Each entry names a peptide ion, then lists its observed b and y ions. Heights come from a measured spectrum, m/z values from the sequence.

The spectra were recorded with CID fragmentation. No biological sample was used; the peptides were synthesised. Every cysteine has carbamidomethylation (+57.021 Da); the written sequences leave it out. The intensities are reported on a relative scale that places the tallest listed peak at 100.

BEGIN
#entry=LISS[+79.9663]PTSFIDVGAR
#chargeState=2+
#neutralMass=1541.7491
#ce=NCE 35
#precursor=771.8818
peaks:
517.273   100 = y5
1062.558   99 = y10
402.246   84 = y4
658.798   77 = y12++
630.357   69 = y6
715.340   65 = y13++
303.178   46 = y3
864.457   41 = y8
1316.588   39 = y12
777.425   35 = y7
531.783   32 = y10++
1141.518   28 = b10
615.282   17 = y11++
965.505   14 = y9
1229.556   14 = y11
1026.491   13 = b9
227.175   12 = b2
1240.586   12 = b11
314.207   11 = b3
481.206   8 = b4
913.407   8 = b8
246.156   5 = y2
679.306   5 = b6
1368.645   4 = b13
389.216   3 = y7++
432.732   3 = y8++
1297.608   3 = b12
578.259   2 = b5
766.338   2 = b7
END

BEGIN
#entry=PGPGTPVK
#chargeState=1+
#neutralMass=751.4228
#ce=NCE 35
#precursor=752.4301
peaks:
598.356   100 = y6
410.203   46 = b5
606.325   42 = b7
343.234   41 = y3
655.377   23 = y7
309.156   6 = b4
444.282   6 = y4
507.256   3 = b6
501.303   2 = y5
252.134   1 = b3
END

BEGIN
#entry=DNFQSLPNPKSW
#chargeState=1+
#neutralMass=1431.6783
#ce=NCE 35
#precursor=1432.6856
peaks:
728.373   100 = y6
1317.659   57 = y11
1228.596   43 = b11
517.277   35 = y4
928.489   17 = y8
841.457   14 = y7
1203.616   11 = y10
705.320   5 = b6
1056.547   4 = y9
420.224   3 = y3
916.416   3 = b8
1141.564   3 = b10
592.236   2 = b5
631.320   2 = y5
1013.469   1 = b9
END

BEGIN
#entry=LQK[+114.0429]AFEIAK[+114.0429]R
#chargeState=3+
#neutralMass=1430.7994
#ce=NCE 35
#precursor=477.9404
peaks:
488.294   100 = y3
595.836   70 = y8++
417.257   54 = y2
601.378   54 = y4
416.222   37 = b6++
831.436   36 = b6
301.193   33 = y4++
659.865   26 = y9++
629.351   17 = b9++
242.150   13 = b2
730.421   13 = y5
439.248   12 = y6++
175.119   10 = y1
351.700   10 = b5++
508.282   10 = b8++
555.325   10 = b4
702.393   10 = b5
244.651   7 = y3++
365.714   7 = y5++
242.648   5 = b3++
278.166   3 = b4++
944.520   3 = b7
484.288   2 = b3
209.132   1 = y2++
877.489   1 = y6
END

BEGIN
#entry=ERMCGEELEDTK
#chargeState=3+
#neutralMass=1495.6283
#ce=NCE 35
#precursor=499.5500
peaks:
605.314   100 = y5
492.230   96 = y4
734.357   96 = y6
382.147   48 = b6++
446.668   48 = b7++
606.250   39 = y10++
625.245   35 = b10++
363.187   30 = y3
248.160   26 = y2
303.161   26 = y5++
763.286   22 = b6
432.203   17 = y7++
684.300   17 = y11++
892.329   17 = b7
367.682   13 = y6++
567.731   13 = b9++
577.222   13 = b4
460.714   9 = y8++
634.244   9 = b5
675.769   9 = b11++
286.151   4 = b2
317.625   4 = b5++
417.191   4 = b3
540.729   4 = y9++
END

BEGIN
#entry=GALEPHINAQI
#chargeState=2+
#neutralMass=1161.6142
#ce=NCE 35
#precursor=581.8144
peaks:
516.267   100 = b10++
792.436   29 = y7
517.785   17 = y9++
371.193   12 = b4
461.243   12 = y8++
903.468   12 = b9
1031.527   11 = b10
553.304   10 = y10++
452.238   9 = b9++
921.479   9 = y8
558.325   8 = y5
242.150   7 = b3
832.431   6 = b8
260.160   4 = y2
718.388   4 = b7
445.241   3 = y4
468.245   3 = b5
331.198   2 = y3
396.722   1 = y7++
416.719   1 = b8++
605.304   1 = b6
1034.563   1 = y9
END

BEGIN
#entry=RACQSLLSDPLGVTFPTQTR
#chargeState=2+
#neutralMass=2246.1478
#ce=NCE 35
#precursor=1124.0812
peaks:
1031.494   100 = b9
1216.668   100 = y11
1645.837   3 = b15
602.326   2 = y5
749.394   2 = y6
916.467   2 = b8
1006.532   2 = y9
1397.721   2 = b13
850.442   1 = y7
END

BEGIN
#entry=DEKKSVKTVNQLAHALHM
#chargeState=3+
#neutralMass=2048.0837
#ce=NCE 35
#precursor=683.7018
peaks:
881.994   100 = b16++
838.967   50 = y15++
774.919   45 = y14++
608.297   21 = y5
287.117   14 = y2
792.419   13 = y7
629.344   12 = b11++
903.014   12 = y16++
721.404   11 = b13++
789.934   11 = b14++
825.452   11 = b15++
950.524   11 = b17++
471.238   10 = y4
731.403   10 = y13++
517.764   9 = y9++
617.822   9 = y11++
1034.520   7 = y9
565.314   6 = b10++
815.462   6 = b7
400.201   5 = y3
501.267   5 = b4
508.293   5 = b9++
567.298   3 = y10++
588.299   3 = b5
1015.578   3 = b9
251.137   2 = b4++
304.652   2 = y5++
373.172   2 = b3
408.235   2 = b7++
458.759   2 = b8++
687.367   2 = b6
916.510   2 = b8
920.477   2 = y8
1129.621   2 = b10
1234.636   2 = y11
245.077   1 = b2
396.713   1 = y7++
460.742   1 = y8++
1133.588   1 = y10
END

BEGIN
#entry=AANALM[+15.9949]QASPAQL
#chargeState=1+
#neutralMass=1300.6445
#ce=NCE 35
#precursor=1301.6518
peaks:
874.409   100 = b9
1170.557   92 = b12
1042.499   34 = b11
787.377   29 = b8
1230.615   21 = y12
861.413   15 = y8
716.340   12 = b7
1159.578   11 = y11
714.378   8 = y7
974.498   7 = y9
515.282   5 = y5
588.281   5 = b6
428.250   4 = y4
971.461   4 = b10
1045.535   4 = y10
586.320   1 = y6
END

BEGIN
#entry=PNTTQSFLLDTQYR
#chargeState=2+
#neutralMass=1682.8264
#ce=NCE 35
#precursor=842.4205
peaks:
682.315   100 = y5
1142.584   98 = y9
567.289   95 = y4
795.400   90 = y6
908.484   82 = y7
1055.552   61 = y8
1117.552   40 = b10
1270.643   38 = y10
1472.738   28 = y12
1371.690   26 = y11
542.257   19 = b5
1002.525   19 = b9
889.441   15 = b8
466.241   13 = y3
313.151   12 = b3
776.357   11 = b7
338.182   10 = y2
414.198   6 = b4
629.289   6 = b6
1218.600   5 = b11
1346.659   5 = b12
1509.722   4 = b13
793.894   3 = y13++
736.873   2 = y12++
1586.781   2 = y13
686.349   1 = y11++
END

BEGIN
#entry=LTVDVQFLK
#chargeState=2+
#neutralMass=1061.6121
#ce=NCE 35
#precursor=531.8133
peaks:
848.488   100 = y7
749.419   42 = y6
215.139   23 = b2
424.747   12 = y7++
634.392   11 = y5
949.535   10 = y8
407.265   9 = y3
429.234   6 = b4
916.514   4 = b8
260.197   3 = y2
475.271   3 = y8++
656.361   3 = b6
803.430   3 = b7
END

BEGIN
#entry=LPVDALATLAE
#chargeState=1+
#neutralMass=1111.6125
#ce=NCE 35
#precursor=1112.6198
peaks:
894.529   100 = b9
965.567   66 = b10
781.445   53 = b8
680.398   44 = b7
609.361   24 = b6
496.277   21 = b5
425.239   6 = b4
902.483   5 = y9
688.388   3 = y7
617.350   2 = y6
END

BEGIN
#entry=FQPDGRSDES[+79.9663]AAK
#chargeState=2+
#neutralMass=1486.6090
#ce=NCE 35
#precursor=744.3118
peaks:
606.748   100 = y11++
558.222   42 = y10++
1212.489   16 = y11
276.134   15 = b2
1000.410   13 = y9
1115.437   9 = y10
500.708   7 = y9++
671.259   6 = b12++
452.201   5 = b8++
635.740   5 = b11++
488.214   3 = b4
701.337   3 = b6
903.396   3 = b8
1341.511   3 = b12
289.187   2 = y3
700.255   2 = y6
585.228   1 = y5
787.287   1 = y7
943.388   1 = y8
1032.438   1 = b9
1270.474   1 = b11
END

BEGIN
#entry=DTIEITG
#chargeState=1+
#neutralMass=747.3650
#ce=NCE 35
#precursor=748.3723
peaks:
572.293   100 = b5
673.340   96 = b6
459.209   35 = b4
419.214   4 = y4
330.166   3 = b3
532.298   1 = y5
633.345   1 = y6
END